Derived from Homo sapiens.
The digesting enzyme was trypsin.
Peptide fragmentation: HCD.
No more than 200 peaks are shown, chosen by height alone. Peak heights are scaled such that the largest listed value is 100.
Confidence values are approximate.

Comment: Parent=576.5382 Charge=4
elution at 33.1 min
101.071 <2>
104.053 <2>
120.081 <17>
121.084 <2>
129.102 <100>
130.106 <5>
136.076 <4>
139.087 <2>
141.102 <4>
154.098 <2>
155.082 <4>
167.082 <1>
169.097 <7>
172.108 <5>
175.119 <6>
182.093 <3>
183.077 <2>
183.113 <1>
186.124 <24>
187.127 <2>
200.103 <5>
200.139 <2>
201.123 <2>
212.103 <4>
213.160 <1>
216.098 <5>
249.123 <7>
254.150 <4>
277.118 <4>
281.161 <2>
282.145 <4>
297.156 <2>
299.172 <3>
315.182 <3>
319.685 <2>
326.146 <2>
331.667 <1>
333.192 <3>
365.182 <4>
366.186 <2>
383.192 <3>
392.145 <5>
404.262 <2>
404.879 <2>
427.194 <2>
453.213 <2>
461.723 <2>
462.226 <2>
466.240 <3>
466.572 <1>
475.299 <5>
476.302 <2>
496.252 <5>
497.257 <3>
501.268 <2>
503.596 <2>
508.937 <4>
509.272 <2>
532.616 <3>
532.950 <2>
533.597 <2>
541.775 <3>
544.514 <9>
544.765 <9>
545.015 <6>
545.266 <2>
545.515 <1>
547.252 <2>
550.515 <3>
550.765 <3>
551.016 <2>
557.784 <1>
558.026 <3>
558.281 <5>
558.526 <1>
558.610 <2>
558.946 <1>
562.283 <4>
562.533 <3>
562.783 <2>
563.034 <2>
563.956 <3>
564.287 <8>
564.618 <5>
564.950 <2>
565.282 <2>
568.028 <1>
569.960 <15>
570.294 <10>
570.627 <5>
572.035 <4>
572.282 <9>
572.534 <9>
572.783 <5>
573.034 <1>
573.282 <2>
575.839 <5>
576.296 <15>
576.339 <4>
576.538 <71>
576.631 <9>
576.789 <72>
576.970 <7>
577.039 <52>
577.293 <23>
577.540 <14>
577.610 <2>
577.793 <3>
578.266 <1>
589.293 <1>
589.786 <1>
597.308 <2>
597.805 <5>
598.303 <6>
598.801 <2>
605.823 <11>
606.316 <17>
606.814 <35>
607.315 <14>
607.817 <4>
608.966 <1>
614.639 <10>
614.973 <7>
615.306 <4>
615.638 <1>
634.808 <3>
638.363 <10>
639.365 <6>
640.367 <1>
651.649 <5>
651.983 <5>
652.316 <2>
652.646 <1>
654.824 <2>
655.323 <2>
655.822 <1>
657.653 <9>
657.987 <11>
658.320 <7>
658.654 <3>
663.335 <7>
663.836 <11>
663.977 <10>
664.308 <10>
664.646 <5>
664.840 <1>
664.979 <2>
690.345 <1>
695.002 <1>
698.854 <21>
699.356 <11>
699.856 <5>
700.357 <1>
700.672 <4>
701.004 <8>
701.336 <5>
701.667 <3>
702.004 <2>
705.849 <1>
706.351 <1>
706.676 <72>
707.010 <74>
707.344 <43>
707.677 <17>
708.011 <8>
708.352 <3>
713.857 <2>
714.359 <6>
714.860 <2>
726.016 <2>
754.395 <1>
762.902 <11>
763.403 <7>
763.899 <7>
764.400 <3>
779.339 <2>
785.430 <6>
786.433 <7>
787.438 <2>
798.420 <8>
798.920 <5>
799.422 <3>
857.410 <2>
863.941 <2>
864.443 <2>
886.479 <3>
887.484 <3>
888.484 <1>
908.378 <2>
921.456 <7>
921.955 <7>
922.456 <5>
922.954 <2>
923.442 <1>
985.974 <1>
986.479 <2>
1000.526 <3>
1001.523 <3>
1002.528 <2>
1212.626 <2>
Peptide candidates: {"GKFEDMAKADKARYEREMK": "confident, 99%"}
Modifications: none | Molecular formula: C98H159N29O31S2 | Calculated mass: 2302.1198 Da | Backbone bonds with an ion: 11 of 18 | Protein: High mobility group protein B1 (HMGB1, P09429) | Position in protein: 58-76 | Measured neutral mass: 2302.124 Da | Order not shown by the fragments: A12-K19
Ion assignments: 104.05 -> immonium M | 120.08 -> immonium F | 121.08 -> immonium F 13C | 129.10 -> y1-H2O | 130.11 -> y1-H2O 13C | 136.08 -> immonium Y | 169.10 -> b2-NH3 | 186.12 -> b2 | 187.13 -> b2 13C | 315.18 -> b3-H2O | 333.19 -> b3 | 392.15 -> FED internal | 466.24 -> y11 3+ | 466.57 -> y11 3+ 13C | 508.94 -> y12 3+ | 509.27 -> y12 3+ 13C | 532.62 -> y13 3+ | 532.95 -> y13 3+ 13C | 541.78 -> y8 2+ | 547.25 -> b10 2+ | 562.28 -> y18 4+ | 562.53 -> y18 4+ 13C | 562.78 -> y18 4+ 13C2 | 563.03 -> y18 4+ 13C3 | 572.04 -> p-H2O 4+ | 572.28 -> p-NH3 4+ | 572.53 -> p-NH3 4+ 13C | 572.78 -> p-NH3 4+ 13C2 | 573.03 -> p-NH3 4+ 13C3 | 576.54 -> p 4+ | 576.79 -> p 4+ 13C | 577.04 -> p 4+ 13C2 | 577.29 -> p 4+ 13C3 | 597.31 -> y9-NH3 2+ | 605.82 -> y9 2+ | 614.64 -> y15 3+ | 614.97 -> y15 3+ 13C | 615.31 -> y15 3+ 13C2 | 615.64 -> y15 3+ 13C3 | 654.82 -> y10-NH3 2+ | 655.32 -> y10-NH3 2+ 13C | 655.82 -> y10-NH3 2+ 13C2 | 657.65 -> y16 3+ | 657.99 -> y16 3+ 13C | 658.32 -> y16 3+ 13C2 | 658.65 -> y16 3+ 13C3 | 663.34 -> y10 2+ | 663.84 -> y10 2+ 13C | 690.35 -> y11-NH3 2+ | 698.85 -> y11 2+ | 699.36 -> y11 2+ 13C | 699.86 -> y11 2+ 13C2 | 700.36 -> y11 2+ 13C3 | 706.68 -> y17 3+ | 707.01 -> y17 3+ 13C | 707.34 -> y17 3+ 13C2 | 707.68 -> y17 3+ 13C3 | 754.40 -> y12-NH3 2+ | 762.90 -> y12 2+ | 763.40 -> y12 2+ 13C | 763.90 -> y12 2+ 13C2 | 764.40 -> y12 2+ 13C3 | 779.34 -> b7 | 798.42 -> y13 2+ | 798.92 -> y13 2+ 13C | 799.42 -> y13 2+ 13C2 | 863.94 -> y14 2+ | 864.44 -> y14 2+ 13C | 921.46 -> y15 2+ | 921.96 -> y15 2+ 13C | 922.46 -> y15 2+ 13C2 | 922.95 -> y15 2+ 13C3 | 985.97 -> y16 2+ | 986.48 -> y16 2+ 13C